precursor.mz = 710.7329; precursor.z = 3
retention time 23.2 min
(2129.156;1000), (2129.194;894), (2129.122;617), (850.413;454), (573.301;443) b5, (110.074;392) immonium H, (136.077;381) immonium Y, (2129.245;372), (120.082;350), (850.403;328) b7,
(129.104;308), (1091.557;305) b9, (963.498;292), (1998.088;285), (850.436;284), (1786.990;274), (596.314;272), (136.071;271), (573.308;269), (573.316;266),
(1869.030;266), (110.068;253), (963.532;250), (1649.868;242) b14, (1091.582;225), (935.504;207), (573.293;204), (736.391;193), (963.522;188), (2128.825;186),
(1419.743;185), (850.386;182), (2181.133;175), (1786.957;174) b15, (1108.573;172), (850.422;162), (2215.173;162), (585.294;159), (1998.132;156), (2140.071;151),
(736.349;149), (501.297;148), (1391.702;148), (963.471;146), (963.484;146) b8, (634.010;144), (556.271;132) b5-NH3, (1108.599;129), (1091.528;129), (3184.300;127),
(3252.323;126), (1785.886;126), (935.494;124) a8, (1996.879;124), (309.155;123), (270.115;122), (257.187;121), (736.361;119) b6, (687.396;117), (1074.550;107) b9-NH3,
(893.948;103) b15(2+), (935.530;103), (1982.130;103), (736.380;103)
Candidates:
1) RTLSDYNIQKESTLHLVL, strong
Mods: none
Calculated monoisotopic mass: 2129.1481 Da
Precursor mass error: +13.5 ppm
Intensity explained: 20%
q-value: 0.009
Measured neutral mass: 2129.177 Da

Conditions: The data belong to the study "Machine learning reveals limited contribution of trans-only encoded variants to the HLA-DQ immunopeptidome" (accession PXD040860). Material from Homo sapiens was analysed. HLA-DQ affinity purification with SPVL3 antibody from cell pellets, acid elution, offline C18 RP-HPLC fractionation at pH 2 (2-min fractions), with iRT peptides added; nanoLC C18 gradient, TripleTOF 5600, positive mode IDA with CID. Conditions of this sample: run type: fraction series; strain: IHW09023; material: HLA-homozygous B lymphoblastoid cells; medium: RPMI with 15% fetal bovine serum and sodium pyruvate; extract: HLA-DQ-bound peptides (SPVL3 antibody affinity eluate); fraction: RP-HPLC fraction 23. Enzyme field: none; sample not digested. MS/MS acquired on TripleTOF 5600.